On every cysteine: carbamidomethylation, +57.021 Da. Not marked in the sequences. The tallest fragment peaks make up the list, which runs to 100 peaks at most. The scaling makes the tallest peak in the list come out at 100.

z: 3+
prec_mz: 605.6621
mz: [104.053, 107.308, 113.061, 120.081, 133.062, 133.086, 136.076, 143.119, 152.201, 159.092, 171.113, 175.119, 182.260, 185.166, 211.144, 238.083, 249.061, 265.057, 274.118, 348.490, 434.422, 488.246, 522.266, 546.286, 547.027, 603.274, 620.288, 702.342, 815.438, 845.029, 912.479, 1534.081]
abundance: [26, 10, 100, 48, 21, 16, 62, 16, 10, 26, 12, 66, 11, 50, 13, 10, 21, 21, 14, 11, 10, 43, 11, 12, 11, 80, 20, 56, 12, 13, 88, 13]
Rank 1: VAFLDIIMPLVDSPER [very strong]
Mods: none
Explained intensity: 52%
Taxon: Trypanosoma brucei
Fragment annotation: {"immonium M": 104.05, "immonium F": 120.08, "a2": 143.12, "b2": 171.11, "y1": 175.12, "PL internal": 211.14, "y4": 488.25, "y9++": 522.27, "b5": 546.29, "y5": 603.27, "y6": 702.34, "y7": 815.44, "y8": 912.48}

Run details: Sample species: Trypanosoma brucei. Experimental condition: material: cells; time: bloodstream form. Digestion was done with trypsin. The instrument used was Q Exactive. Multiply charged fragments may be listed at their singly charged m/z, since the data were charge-deconvoluted.